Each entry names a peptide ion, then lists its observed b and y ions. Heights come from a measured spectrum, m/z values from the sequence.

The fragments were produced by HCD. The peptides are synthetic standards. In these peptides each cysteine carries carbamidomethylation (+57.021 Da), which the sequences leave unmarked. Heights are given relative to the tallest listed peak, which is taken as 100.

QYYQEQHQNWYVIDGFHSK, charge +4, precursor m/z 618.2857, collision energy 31
147.113 (3) (y1)
234.145 (9) (y2)
288.150 (5) (y5++)
292.129 (19) (b2)
345.664 (4) (y6++)
371.204 (21) (y3)
402.206 (13) (y7++)
451.740 (1) (y8++)
455.193 (7) (b3)
518.272 (5) (y4)
553.239 (2) (b8++)
575.294 (48) (y5)
610.260 (15) (b9++)
690.321 (100) (y6)
703.300 (17) (b10++)
712.294 (4) (b5)
803.405 (89) (y7)
815.892 (2) (y13++)
902.473 (38) (y8)
1065.536 (7) (y9)
1219.513 (2) (b9)
1251.616 (1) (y10)

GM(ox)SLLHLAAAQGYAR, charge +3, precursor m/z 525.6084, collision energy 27
175.119 (7) (y1)
205.064 (23) (b2)
246.156 (5) (y2)
292.096 (6) (b3)
297.653 (7) (y5++)
328.165 (3) (b6++)
333.172 (4) (y6++)
368.690 (1) (y7++)
384.707 (1) (b7++)
405.180 (1) (b4)
409.219 (8) (y3)
420.226 (7) (b8++)
455.744 (8) (b9++)
460.751 (1) (y9++)
466.241 (79) (y4)
491.263 (5) (b10++)
529.281 (26) (y10++)
555.292 (2) (b11++)
585.823 (12) (y11++)
594.299 (43) (y5)
642.365 (8) (y12++)
655.323 (4) (b6)
665.337 (29) (y6)
685.881 (100) (y13++)
736.374 (34) (y7)
768.407 (5) (b7)
807.411 (33) (y8)
839.444 (9) (b8)
910.482 (17) (b9)
920.495 (17) (y9)
981.519 (11) (b10)
1057.554 (5) (y10)

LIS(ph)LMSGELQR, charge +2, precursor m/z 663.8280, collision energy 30
175.119 (11) (y1)
227.175 (26) (b2)
303.178 (8) (y2)
394.174 (14) (b3)
410.703 (3) (y7++)
416.262 (10) (y3)
507.258 (3) (b4)
545.304 (5) (y4)
602.326 (32) (y5)
689.358 (100) (y6)
820.398 (94) (y7)
933.482 (20) (y8)
1100.481 (44) (y9)

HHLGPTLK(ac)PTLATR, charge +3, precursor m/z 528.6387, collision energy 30
175.119 (3) (y1)
275.125 (7) (b2)
322.169 (2) (b6++)
329.698 (21) (y6++)
347.204 (3) (y3)
388.209 (3) (b3)
414.751 (4) (y7++)
445.231 (3) (b4)
460.288 (6) (y4)
463.764 (11) (b8++)
561.336 (8) (y5)
643.331 (5) (b6)
658.388 (100) (y6)
756.415 (13) (b7)
828.494 (7) (y7)
926.521 (8) (b8)